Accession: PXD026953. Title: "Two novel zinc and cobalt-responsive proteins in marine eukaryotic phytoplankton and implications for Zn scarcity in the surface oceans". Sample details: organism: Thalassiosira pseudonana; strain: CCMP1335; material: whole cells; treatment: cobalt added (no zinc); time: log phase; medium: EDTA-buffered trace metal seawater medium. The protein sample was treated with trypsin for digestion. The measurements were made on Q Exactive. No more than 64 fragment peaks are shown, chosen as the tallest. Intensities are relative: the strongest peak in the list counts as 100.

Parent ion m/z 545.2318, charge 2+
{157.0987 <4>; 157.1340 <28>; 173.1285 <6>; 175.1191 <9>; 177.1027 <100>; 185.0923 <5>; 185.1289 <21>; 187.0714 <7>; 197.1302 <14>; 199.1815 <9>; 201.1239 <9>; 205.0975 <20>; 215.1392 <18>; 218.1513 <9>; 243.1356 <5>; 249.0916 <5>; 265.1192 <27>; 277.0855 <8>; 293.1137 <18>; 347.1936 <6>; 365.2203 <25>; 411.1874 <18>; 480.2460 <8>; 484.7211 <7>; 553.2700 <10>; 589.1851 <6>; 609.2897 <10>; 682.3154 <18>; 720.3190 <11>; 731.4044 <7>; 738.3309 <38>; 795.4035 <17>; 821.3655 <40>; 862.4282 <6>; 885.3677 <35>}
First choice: GFM(ox)EEDFAK (prob. 99%)
PTMs: oxidation on M3
Formula: C48H68N10O17S
Cleavages seen: 6 of 8
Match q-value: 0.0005
Protein: Serine hydroxymethyltransferase (THAPS_269942, B5YLQ7)
Residues: 446-454
Observed mass: 1088.449 Da
Residues whose order the peaks leave open: G1-F2, A8-K9
Fragment assignments: 218.1513 -> y_2; 365.2203 -> y_3; 480.2460 -> y_4; 609.2897 -> y_5; 738.3309 -> y_6; 885.3677 -> y_7; 205.0975 -> b_2; 201.1239 -> y_2-NH3; 720.3190 -> y_6-H2O; 821.3655 -> y_7-CH4SO; 177.1027 -> a_2; 249.0916 -> internal M(ox)E-CO; 277.0855 -> internal M(ox)E